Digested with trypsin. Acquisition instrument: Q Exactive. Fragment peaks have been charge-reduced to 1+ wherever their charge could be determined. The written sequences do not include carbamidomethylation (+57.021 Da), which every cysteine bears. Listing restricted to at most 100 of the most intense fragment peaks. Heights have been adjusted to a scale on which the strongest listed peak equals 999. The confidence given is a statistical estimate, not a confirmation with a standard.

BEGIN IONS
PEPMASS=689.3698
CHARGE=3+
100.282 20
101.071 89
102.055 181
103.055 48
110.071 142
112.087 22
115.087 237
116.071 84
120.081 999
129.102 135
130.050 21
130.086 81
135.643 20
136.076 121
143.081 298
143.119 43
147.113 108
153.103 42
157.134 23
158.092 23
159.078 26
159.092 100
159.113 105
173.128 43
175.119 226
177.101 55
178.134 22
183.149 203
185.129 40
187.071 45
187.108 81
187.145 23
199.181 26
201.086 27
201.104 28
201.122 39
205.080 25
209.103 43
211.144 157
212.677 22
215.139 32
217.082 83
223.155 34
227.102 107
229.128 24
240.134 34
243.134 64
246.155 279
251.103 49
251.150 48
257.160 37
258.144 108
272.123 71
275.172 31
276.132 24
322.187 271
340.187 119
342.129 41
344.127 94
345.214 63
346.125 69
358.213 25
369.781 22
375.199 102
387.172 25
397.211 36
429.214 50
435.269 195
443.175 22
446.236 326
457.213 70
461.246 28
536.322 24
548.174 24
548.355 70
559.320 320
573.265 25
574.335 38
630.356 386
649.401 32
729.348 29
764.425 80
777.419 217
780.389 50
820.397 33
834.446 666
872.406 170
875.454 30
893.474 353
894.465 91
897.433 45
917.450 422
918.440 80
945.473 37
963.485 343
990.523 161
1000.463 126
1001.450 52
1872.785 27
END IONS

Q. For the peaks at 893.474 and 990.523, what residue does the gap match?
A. The gap comes to 97.049. The residue that fits is proline (P), residue mass 97.053.

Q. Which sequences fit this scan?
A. IAHILTDEPLEGFALAEAR
ID confidence: firm, 99%

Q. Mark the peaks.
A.
120.08: F immonium
834.45: y8
630.36: y6
893.47: b8
963.49: y9
446.24: y4
559.32: y5
246.16: y2
322.19: b3
175.12: y1
777.42: y7
183.15: PL-28 internal
435.27: b4
102.06: E immonium
990.52: b9
211.14: PL internal
110.07: H immonium
340.19: EPL internal
227.10: EP internal
375.20: y3
217.08: TD internal
764.43: b7
272.12: AEA internal
548.36: b5
346.13: TDE internal
243.13: LE internal
251.15: HI internal
187.07: EG internal
209.10: AH internal
342.13: DEP internal
185.13: b2
945.47: y9-18
223.16: HI-28 internal
215.14: LT internal
649.40: b6
875.45: b8-18
201.09: AE internal
159.08: EG-28 internal
276.13: GFA internal
229.13: y2-17
157.13: a2
158.09: y1-17
187.15: LT-28 internal
443.18: TDEP internal
112.09: R-17 immonium

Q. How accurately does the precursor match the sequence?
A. theoretical_mz=689.3687; error=+1.5 ppm.

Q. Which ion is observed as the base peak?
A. Ion: F immonium. m/z: 120.081. Corresponds to the immonium ion of phenylalanine.

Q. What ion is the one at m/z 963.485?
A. m/z 963.485, ion y9, the last 9 residues (EGFALAEAR), charge 1+.

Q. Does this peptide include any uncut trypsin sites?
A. No site was missed.